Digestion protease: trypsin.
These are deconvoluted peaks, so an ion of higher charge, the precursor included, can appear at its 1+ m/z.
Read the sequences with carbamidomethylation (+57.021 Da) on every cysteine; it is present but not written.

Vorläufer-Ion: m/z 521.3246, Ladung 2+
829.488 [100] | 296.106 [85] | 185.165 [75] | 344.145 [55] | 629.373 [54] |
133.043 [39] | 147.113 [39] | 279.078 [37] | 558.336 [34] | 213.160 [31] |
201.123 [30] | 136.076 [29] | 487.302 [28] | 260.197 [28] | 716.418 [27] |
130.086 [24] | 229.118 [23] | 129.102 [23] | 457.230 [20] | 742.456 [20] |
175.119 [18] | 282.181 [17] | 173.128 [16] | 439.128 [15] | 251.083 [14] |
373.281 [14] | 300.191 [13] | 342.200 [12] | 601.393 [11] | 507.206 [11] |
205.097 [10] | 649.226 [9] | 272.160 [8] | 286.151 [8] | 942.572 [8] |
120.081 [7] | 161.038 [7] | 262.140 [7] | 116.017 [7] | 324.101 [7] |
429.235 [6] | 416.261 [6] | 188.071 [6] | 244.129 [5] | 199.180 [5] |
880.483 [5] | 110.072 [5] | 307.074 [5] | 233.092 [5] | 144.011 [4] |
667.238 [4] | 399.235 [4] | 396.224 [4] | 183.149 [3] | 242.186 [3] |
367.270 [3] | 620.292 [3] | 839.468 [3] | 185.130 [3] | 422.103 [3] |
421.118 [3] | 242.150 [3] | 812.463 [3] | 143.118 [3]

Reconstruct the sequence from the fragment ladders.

Precursor: m/z 521.3246; charge: 2+; neutral mass: 1040.635 Da.

Start at 19.018 (water plus a proton) and follow the y series from the C-terminus:
y1 175.119: +156.101 = R
y3 416.261: +241.142 = perhaps L/I + Q (order unknown)
y4 487.302: +71.041 = A
y5 558.336: +71.034 = A
y6 629.373: +71.037 = A
y7 742.456: +113.083 = L/I
y8 829.488: +87.032 = S
y9 942.572: +113.084 = L/I
Remainder from the last y ion to MH+: 99.07 = V

In the b series, reading runs from the N-terminus and begins at a proton (1.007):
b2 213.160: +212.153 = perhaps L/I + V (order unknown)
b3 300.191: +87.031 = S

What the steps support is VLSLAAA[gap 241.142]R; they leave the rest open. I and L are not distinguished.

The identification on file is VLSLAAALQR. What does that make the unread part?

- LQ: calculated 241.143, observed 241.142
Its calculated mass is 1040.634 Da, and the precursor gives 1040.635.

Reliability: firm
Fragment ions: 175.119 = y1 | 185.165 = a2 | 213.160 = b2 | 272.160 = SLA internal | 282.181 = b3-H2O | 286.151 = y2-NH3 | 300.191 = b3 | 399.235 = y3-NH3 | 416.261 = y3 | 487.302 = y4 | 558.336 = y5 | 629.373 = y6 | 742.456 = y7 | 812.463 = y8-NH3 | 829.488 = y8 | 942.572 = y9